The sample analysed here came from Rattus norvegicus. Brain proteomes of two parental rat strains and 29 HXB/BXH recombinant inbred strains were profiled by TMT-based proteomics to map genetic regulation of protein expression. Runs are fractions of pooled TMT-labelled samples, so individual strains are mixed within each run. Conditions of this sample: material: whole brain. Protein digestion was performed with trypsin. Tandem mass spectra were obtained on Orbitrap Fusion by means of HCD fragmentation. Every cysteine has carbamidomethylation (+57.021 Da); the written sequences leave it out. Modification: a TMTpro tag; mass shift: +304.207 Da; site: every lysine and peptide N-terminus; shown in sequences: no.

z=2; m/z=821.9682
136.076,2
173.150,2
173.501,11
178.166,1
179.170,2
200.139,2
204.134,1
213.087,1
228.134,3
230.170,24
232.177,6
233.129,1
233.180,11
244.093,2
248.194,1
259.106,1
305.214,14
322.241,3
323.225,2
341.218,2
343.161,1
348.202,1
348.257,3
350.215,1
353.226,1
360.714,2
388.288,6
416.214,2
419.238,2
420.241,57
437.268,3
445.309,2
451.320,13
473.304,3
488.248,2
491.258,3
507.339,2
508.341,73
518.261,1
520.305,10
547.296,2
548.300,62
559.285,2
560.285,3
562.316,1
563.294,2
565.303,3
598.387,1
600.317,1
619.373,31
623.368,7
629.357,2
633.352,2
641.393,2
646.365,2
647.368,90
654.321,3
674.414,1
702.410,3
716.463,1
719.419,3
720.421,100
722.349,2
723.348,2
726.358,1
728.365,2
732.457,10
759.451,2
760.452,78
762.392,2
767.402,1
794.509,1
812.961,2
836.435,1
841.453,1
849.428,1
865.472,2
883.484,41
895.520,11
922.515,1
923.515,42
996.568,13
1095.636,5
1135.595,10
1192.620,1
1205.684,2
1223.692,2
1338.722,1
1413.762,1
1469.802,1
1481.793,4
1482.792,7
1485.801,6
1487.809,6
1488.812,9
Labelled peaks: 451.320 -> y1 +K, 508.341 -> y2 +G, 623.368 -> y3 +D, 720.421 -> y4 +P, 360.714 -> y4++, 883.484 -> y5 +Y, 996.568 -> y6 +I, 1095.636 -> y7 +V, 1223.692 -> y8 +Q, 420.241 -> b1 +D, 548.300 -> b2 +Q, 647.368 -> b3 +V, 760.452 -> b4 +I, 923.515 -> b5 +Y, 1135.595 -> b7 +PD, 1192.620 -> b8 +G, 702.410 -> y4-H2O, 865.472 -> y5-H2O, 1205.684 -> y8-H2O, 629.357 -> b3-H2O, 520.305 -> a2, 619.373 -> a3, 732.457 -> a4, 895.520 -> a5, 812.961 -> precursor-H2O++, 200.139 -> internal-QV-CO, 213.087 -> internal-PD, 228.134 -> internal-QV, 341.218 -> internal-QVI, 136.076 -> imm(Y), 305.214 -> tag ion
Peptide matches:
  DQVIYPDGK (prob. 0.99)
Precursor mass error: -0.3 ppm; Share of listed intensity explained: 79%; Bonds covered: 8 of 8; Organism: Rattus norvegicus